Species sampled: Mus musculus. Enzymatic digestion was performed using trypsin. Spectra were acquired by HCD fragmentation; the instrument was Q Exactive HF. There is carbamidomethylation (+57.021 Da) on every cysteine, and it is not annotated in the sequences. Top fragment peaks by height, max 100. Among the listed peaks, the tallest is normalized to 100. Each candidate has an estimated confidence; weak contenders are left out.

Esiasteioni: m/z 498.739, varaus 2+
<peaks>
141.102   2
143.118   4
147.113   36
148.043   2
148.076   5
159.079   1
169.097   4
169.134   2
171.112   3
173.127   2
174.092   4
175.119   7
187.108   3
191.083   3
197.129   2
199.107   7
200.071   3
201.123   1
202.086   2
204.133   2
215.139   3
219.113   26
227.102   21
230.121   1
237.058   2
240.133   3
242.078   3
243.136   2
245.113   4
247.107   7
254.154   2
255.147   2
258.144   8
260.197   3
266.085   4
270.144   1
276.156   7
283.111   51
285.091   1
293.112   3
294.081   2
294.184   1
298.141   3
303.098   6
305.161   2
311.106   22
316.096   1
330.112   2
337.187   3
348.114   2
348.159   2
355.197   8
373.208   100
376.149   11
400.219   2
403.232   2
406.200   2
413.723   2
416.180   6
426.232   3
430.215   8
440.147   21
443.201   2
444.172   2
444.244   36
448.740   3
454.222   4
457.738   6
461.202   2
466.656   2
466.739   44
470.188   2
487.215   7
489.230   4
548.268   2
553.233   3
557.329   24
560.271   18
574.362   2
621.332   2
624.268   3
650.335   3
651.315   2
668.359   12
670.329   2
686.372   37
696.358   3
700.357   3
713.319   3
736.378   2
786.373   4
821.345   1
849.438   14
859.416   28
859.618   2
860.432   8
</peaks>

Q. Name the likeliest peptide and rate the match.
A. M[Oxidation]YELAPEK - confident, 99%

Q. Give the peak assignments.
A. 141.102 [int AP-CO], 147.113 [y1+], 169.097 [int AP], 199.107 [int PE-CO], 215.139 [int EL-CO], 227.102 [int PE], 243.136 [int EL], 247.107 [b2-CH4SO+], 258.144 [y2-H2O+], 276.156 [y2+], 283.111 [a2+], 293.112 [int YE], 298.141 [int APE], 311.106 [b2+], 355.197 [y3-H2O+], 373.208 [y3+], 376.149 [b3-CH4SO+], 406.200 [int YEL], 426.232 [y4-H2O+], 440.147 [b3+], 444.244 [y4+], 466.739 [precursor-CH4SO++], 489.230 [b4-CH4SO+], 553.233 [b4+], 557.329 [y5+], 560.271 [b5-CH4SO+], 624.268 [b5+], 668.359 [y6-H2O+], 686.372 [y6+], 849.438 [y7+]

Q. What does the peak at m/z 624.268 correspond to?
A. The identity of the m/z 624.268 peak is b5+: the first 5 residues (MYELA), charge 1+.

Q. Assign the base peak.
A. That's y3+ at m/z 373.208, in other words the last 3 residues (PEK), charge 1+.

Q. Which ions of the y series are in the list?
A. y1, y2, y3, y4, y5, y6 and y7.

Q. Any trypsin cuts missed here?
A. Missed cleavages: none.